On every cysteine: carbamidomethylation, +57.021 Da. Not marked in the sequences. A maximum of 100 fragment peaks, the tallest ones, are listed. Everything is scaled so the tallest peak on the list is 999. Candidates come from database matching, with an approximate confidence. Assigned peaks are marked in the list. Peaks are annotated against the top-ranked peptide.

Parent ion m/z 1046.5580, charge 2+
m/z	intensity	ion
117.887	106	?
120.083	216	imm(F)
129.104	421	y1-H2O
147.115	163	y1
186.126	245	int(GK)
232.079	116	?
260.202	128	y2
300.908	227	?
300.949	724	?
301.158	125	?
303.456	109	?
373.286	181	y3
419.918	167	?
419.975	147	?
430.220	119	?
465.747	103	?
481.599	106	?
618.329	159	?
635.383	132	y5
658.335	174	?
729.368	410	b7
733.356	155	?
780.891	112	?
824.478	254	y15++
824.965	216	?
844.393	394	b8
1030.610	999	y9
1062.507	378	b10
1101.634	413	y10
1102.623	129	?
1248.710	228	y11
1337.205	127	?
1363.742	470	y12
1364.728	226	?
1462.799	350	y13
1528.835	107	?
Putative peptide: [Gln->pyro-Glu]-QAFDGKVDFAPLANFDLLK
P(correct): 99%
Precursor error: +16.1 ppm
Share of listed intensity explained: 61%
Cleavages seen: 10 of 18
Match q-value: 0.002
Protein match: Purine nucleoside phosphorylase DeoD-type (deoD, A0AAW8RFZ7)
Location: 118-136
Measured neutral mass: 2091.101 Da

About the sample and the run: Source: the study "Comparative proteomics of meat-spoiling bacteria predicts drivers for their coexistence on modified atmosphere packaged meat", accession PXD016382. Recorded for this sample: material: bacterial cells; medium: meat simulation medium; time: exponential growth phase. Protein digestion was performed with trypsin. For these measurements the instrument was Q Exactive HF-X and fragmentation was done by HCD.